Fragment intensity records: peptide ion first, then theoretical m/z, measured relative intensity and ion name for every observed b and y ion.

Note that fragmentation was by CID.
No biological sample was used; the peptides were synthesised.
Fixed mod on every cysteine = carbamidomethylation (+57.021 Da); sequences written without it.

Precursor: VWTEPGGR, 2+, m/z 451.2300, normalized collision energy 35
```
616.3049	100 [y6]
286.1550	51 [b2]
386.2146	22 [y4]
258.1323	11 [y5^2+]
516.2453	10 [b4]
387.2027	9 [b3]
515.2573	9 [y5]
401.6957	6 [y7^2+]
802.3842	2 [y7]
289.1619	1 [y3]
308.6561	1 [y6^2+]
175.1190	1 [y1]
727.3409	1 [b7]
193.6110	1 [y4^2+]
613.2980	1 [b5]
232.1404	1 [y2]
670.3195	1 [b6]
```

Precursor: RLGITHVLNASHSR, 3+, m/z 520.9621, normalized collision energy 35
```
339.7059	100 [b6^2+]
389.2401	94 [b7^2+]
784.4060	81 [y7]
671.3220	77 [y6]
678.4045	54 [b6]
502.8036	47 [b9^2+]
445.7822	34 [b8^2+]
486.2419	27 [y4]
541.3456	26 [b5]
557.2791	23 [y5]
538.3222	20 [b10^2+]
442.2408	19 [y8^2+]
883.4744	13 [y8]
510.7703	10 [y9^2+]
777.4730	9 [b7]
399.2099	8 [y3]
702.8890	7 [y13^2+]
650.3677	7 [b12^2+]
336.1646	7 [y6^2+]
392.7067	7 [y7^2+]
440.2980	6 [b4]
262.1510	4 [y2]
693.8837	4 [b13^2+]
581.8382	4 [b11^2+]
327.2139	4 [b3]
175.1190	3 [y1]
646.3469	2 [y12^2+]
890.5571	2 [b8]
561.2941	2 [y10^2+]
243.6246	1 [y4^2+]
279.1432	1 [y5^2+]
200.1086	1 [y3^2+]
270.1924	1 [b2]
617.8362	1 [y11^2+]
271.1765	1 [b5^2+]
1004.6000	1 [b9]
1162.6691	1 [b11]
1075.6371	1 [b10]
164.1106	1 [b3^2+]
1020.5333	1 [y9]
1121.5811	1 [y10]
1234.6650	1 [y11]
```

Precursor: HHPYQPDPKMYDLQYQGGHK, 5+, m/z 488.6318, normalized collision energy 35
```
522.2574	100 [y13^3+]
438.1934	27 [b7^2+]
663.2997	9 [b5]
332.1535	4 [b5^2+]
592.9506	4 [y15^3+]
670.3086	2 [y11^2+]
275.1251	2 [b2]
535.2412	1 [b4]
465.7432	1 [y8^2+]
398.2146	1 [y4]
689.3365	1 [y6]
584.2717	1 [b14^3+]
254.1224	1 [b6^3+]
604.7884	1 [y10^2+]
341.1932	1 [y3]
526.2732	1 [y5]
345.1719	1 [y6^2+]
447.2082	1 [y11^3+]
875.9039	1 [b14^2+]
503.8908	1 [b12^3+]
409.2012	1 [y7^2+]
541.5855	1 [b13^3+]
734.3561	1 [y12^2+]
268.1242	1 [b4^2+]
817.3951	1 [y7]
263.6403	1 [y5^2+]
811.8746	1 [b13^2+]
550.7672	1 [b9^2+]
403.5280	1 [y10^3+]
697.8192	1 [b11^2+]
560.5997	1 [y14^3+]
199.6110	1 [y4^2+]
367.5139	1 [b9^3+]
310.8312	1 [y8^3+]
171.1002	1 [y3^2+]
719.3267	1 [b18^3+]
372.1779	1 [b3]
284.1717	1 [y2]
230.4504	1 [y6^3+]
768.0285	1 [y19^3+]
147.1128	1 [y1]
176.0959	1 [y5^3+]
273.1366	1 [y7^3+]
142.5895	1 [y2^2+]
616.2875	1 [b10^2+]
1208.5695	1 [y10]
930.4792	1 [y8]
700.3195	1 [b17^3+]
760.3525	1 [b6]
957.4356	1 [b15^2+]
1078.4863	1 [b18^2+]
722.3422	1 [y18^3+]
840.3959	1 [y14^2+]
411.1941	1 [b10^3+]
```

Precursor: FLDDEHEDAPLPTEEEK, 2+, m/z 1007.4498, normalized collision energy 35
```
732.3410	100 [y6]
1282.5586	78 [b11]
942.4778	66 [y8]
1072.4218	59 [b9]
1128.5419	28 [y10]
1257.5845	27 [y11]
886.3577	27 [b7]
757.3151	19 [b6]
1013.5150	18 [y9]
1394.6434	18 [y12]
877.3736	13 [y15^2+]
1738.7443	8 [b15]
1001.3847	7 [b8]
697.8253	7 [y12^2+]
934.3970	7 [b16^2+]
845.4251	6 [y7]
1867.7869	5 [b16]
1609.7017	5 [b14]
1523.6860	5 [y13]
1169.4746	5 [b10]
635.2883	4 [y5]
1480.6591	4 [b13]
869.8758	3 [b15^2+]
491.2137	3 [b4]
405.1980	3 [y3]
534.2406	3 [y4]
740.8332	3 [b13^2+]
620.2562	2 [b5]
1379.6113	2 [b12]
507.2611	2 [y9^2+]
1753.7399	1 [y15]
1638.7129	1 [y14]
376.1867	1 [b3]
629.2959	1 [y11^2+]
805.3545	1 [b14^2+]
641.7830	1 [b11^2+]
471.7426	1 [y8^2+]
536.7145	1 [b9^2+]
690.3093	1 [b12^2+]
585.2409	1 [b10^2+]
```

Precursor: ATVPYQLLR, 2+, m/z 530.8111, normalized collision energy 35
```
789.4617	100 [y6]
395.2345	40 [y6^2+]
444.7687	35 [y7^2+]
888.5302	8 [y7]
401.2871	7 [y3]
660.3351	6 [b6]
495.2926	6 [y8^2+]
272.1605	5 [b3]
288.2030	4 [y2]
175.1190	4 [y1]
886.5033	3 [b8]
773.4192	2 [b7]
173.0921	2 [b2]
692.4090	1 [y5]
369.2133	1 [b4]
265.1765	1 [y4^2+]
989.5778	1 [y8]
```